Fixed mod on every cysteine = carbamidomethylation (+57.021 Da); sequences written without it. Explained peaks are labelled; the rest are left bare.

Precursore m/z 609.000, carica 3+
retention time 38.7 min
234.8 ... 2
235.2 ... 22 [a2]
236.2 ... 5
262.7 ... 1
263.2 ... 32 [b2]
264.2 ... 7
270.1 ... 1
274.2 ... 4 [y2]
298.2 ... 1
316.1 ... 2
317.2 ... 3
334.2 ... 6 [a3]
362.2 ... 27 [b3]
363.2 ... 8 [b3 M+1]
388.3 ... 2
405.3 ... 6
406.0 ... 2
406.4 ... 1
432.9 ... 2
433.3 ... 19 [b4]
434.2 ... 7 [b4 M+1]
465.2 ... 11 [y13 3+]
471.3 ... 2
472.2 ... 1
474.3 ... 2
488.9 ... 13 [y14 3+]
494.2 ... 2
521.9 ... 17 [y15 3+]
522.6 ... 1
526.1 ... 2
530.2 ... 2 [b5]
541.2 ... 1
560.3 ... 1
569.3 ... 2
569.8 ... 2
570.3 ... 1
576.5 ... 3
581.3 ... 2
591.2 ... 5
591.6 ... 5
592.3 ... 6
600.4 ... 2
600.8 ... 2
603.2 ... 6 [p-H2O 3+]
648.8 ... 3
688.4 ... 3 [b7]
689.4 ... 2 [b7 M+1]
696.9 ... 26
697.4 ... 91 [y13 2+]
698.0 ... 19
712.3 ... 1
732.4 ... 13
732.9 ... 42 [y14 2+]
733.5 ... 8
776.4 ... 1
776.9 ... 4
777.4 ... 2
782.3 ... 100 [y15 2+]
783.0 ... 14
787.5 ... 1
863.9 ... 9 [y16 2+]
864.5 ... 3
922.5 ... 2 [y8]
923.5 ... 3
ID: VYVAPSASKPITHAEVR
Match probability: 99%
Mods: none
Molecular formula: C82H133N23O24
Calculated mass: 1823.9894 Da
Backbone bonds with an ion: 8 of 16
Protein's organism: Prymnesium parvum
Neutral mass: 1823.978 Da

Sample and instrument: The analysed material came from Prymnesium parvum. The digesting enzyme was trypsin. Fragmentation: CID; instrument: Orbitrap Fusion. Fragment m/z values are accurate only to about 0.5.